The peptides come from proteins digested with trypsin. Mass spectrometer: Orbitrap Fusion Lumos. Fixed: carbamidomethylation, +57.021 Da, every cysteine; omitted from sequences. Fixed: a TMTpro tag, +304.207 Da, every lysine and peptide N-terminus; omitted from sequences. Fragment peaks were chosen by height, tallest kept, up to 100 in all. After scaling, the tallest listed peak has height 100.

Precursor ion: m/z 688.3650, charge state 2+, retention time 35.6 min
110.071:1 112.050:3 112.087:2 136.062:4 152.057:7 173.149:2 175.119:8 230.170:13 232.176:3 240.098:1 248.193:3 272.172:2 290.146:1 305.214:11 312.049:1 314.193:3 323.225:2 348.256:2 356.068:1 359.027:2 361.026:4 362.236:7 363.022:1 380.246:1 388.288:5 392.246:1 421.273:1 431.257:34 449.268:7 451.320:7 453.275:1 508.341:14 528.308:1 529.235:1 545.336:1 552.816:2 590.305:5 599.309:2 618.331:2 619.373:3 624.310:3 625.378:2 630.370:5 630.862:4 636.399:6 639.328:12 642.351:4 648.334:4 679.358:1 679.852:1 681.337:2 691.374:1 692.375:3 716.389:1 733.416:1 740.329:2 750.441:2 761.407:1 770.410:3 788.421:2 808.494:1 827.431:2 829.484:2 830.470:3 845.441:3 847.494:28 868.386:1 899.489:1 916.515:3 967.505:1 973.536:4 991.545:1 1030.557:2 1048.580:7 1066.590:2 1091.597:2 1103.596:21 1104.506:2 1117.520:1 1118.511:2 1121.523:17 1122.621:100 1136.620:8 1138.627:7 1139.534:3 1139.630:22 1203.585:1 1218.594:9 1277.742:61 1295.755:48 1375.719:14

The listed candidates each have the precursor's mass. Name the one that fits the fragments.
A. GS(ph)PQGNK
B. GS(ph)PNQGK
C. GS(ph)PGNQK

Best fit: B
The counts of b and y ions that match are 5 for A, 9 for B and 5 for C.

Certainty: 99%
Annotated peaks: tag ion 305.214, b1 362.236, b2-98 431.257, y1 451.320, y2 508.341, b3-98 528.308, b2 529.235, y3-17 619.373, y3 636.399, b4-98 642.351, p-18(2+) 679.358, p-17(2+) 679.852, y4-17 733.416, b4 740.329, y4 750.441, b5-98 770.410, b6-98 827.431, y5-17 830.470, y5 847.494, b5 868.386, y6-98 916.515, p 1375.719